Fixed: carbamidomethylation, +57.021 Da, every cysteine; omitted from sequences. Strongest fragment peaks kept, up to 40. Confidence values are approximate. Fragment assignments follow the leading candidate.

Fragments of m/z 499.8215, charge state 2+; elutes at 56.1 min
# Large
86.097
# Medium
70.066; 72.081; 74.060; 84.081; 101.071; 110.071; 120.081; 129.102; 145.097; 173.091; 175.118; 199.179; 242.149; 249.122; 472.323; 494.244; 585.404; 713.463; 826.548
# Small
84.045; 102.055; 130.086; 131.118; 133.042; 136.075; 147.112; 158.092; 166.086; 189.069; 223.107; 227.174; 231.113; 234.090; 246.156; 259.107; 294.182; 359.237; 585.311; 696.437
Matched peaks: 175.12 -> y1 +R; 246.16 -> y2 +A; 359.24 -> y3 +L; 472.32 -> y4 +L; 585.40 -> y5 +L; 713.46 -> y6 +Q; 826.55 -> y7 +L; 173.09 -> b2 +TA; 158.09 -> y1-NH3; 696.44 -> y6-NH3; 74.06 -> a1; 145.10 -> a2; 199.18 -> internal LL-CO; 227.17 -> internal LL; 242.15 -> internal LQ; 84.05 -> imm(Q-NH3); 86.10 -> imm(L/I); 101.07 -> imm(Q)
Likeliest peptide: TALQLLLAR
Conf.: 99%
Also possible: none
Calculated monoisotopic mass: 997.6284 Da
Precursor mass error: +0.0 ppm
Bonds covered: 7 of 8
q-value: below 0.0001
From protein: K Homology domain-containing protein (PTTT1_LOCUS31660, A0A8J9TG00)
Location: 251-259
Measured neutral mass: 997.628 Da
Order not shown by the fragments: T1-A2

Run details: The sample is from Phaeodactylum tricornutum. Protease: trypsin. Measurements were performed with Q Exactive Plus as the instrument.